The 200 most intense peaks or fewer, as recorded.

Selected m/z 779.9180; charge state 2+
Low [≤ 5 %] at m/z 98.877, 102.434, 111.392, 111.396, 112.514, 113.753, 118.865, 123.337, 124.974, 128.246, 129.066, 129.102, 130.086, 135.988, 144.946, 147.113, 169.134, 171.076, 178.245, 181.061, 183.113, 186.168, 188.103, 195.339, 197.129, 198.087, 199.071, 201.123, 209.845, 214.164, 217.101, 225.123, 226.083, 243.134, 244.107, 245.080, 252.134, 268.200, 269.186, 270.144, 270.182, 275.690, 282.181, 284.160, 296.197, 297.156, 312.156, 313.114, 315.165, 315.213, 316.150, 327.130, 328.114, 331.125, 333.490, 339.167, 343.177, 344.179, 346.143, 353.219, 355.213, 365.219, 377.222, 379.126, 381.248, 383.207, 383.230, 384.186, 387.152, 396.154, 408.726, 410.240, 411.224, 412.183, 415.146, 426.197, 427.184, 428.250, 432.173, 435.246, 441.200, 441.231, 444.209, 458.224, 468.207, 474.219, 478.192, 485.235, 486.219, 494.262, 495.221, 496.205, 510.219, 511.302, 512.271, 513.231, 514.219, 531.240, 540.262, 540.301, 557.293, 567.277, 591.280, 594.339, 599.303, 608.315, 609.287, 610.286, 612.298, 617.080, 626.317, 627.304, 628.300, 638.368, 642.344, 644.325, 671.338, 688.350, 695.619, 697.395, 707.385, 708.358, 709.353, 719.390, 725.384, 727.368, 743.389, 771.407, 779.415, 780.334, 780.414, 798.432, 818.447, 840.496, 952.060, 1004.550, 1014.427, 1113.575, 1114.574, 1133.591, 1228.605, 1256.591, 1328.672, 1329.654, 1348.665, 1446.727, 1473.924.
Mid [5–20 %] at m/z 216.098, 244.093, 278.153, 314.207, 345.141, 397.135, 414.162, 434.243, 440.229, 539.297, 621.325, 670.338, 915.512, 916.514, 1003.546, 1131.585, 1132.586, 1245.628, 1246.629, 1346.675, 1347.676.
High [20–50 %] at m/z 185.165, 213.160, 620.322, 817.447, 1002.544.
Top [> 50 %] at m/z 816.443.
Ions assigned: {"816.443": "y7", "817.447": "y7 isotope", "185.165": "a2", "1002.544": "y9", "620.322": "y5", "213.160": "b2", "434.243": "y4", "1346.675": "y12", "216.098": "internal TN", "539.297": "internal PVWGV", "915.512": "y8", "1003.546": "y9 isotope", "1131.585": "y10", "440.229": "internal PVWG", "345.141": "internal TNE", "1245.628": "y11", "1347.676": "y12 isotope", "278.153": "y2", "621.325": "y5 isotope", "1132.586": "y10 isotope", "670.338": "internal PVWGVM", "244.093": "internal NE", "314.207": "b3", "1246.629": "y11 isotope", "916.514": "y8 isotope", "557.293": "b5", "818.447": "y7 2nd isotope", "432.173": "internal TNES", "1329.654": "y12-NH3", "343.177": "internal VWG", "313.114": "internal NES-H2O", "719.390": "y6", "626.317": "b6-H2O", "444.209": "internal VTNE", "540.301": "internal PVWGV isotope", "383.207": "internal PVW", "147.113": "y1", "725.384": "b7-H2O", "1004.550": "y9 2nd isotope", "201.123": "internal VT", "197.129": "internal VP", "186.168": "a2 isotope", "377.222": "y3", "428.250": "b4", "435.246": "y4 isotope", "644.325": "b6", "296.197": "b3-H2O", "411.224": "b4-NH3", "671.338": "internal PVWGVM isotope", "383.230": "internal SVPV", "410.240": "b4-H2O", "1113.575": "y10-H2O", "331.125": "internal NES", "226.083": "internal NE-H2O", "198.087": "internal TN-H2O", "169.134": "internal VP-CO", "441.231": "internal PVWG isotope", "408.726": "y7++", "627.304": "b6-NH3", "244.107": "internal WG", "129.102": "y1-H2O", "188.103": "internal TN-CO", "327.130": "internal TNE-H2O", "1228.605": "y11-NH3", "1114.574": "y10-H2O isotope", "474.219": "internal WGVM", "1328.672": "y12-H2O", "214.164": "b2 isotope", "130.086": "y1-NH3", "540.262": "b5-NH3", "183.113": "internal VT-H2O", "297.156": "internal VTN-H2O", "315.165": "internal VTN", "743.389": "b7", "346.143": "internal TNE isotope", "771.407": "precursor-NH3++", "344.179": "internal VWG isotope", "1133.591": "y10 2nd isotope", "315.213": "b3 isotope", "217.101": "internal TN isotope", "316.150": "internal ESV", "284.160": "internal SVP"}
First choice: LVTNESVPVWGVMK
Probability: 99%
Formula: C71H115N17O20S | Calculated monoisotopic mass: 1557.8225 Da | Cleavages seen: 12 of 13 | Order not shown by the fragments: L1-V2

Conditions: The sample was prepared from Prevotella intermedia ATCC 25611 = DSM 20706. The enzyme used for digestion was trypsin. Setup: Orbitrap Fusion Lumos, HCD.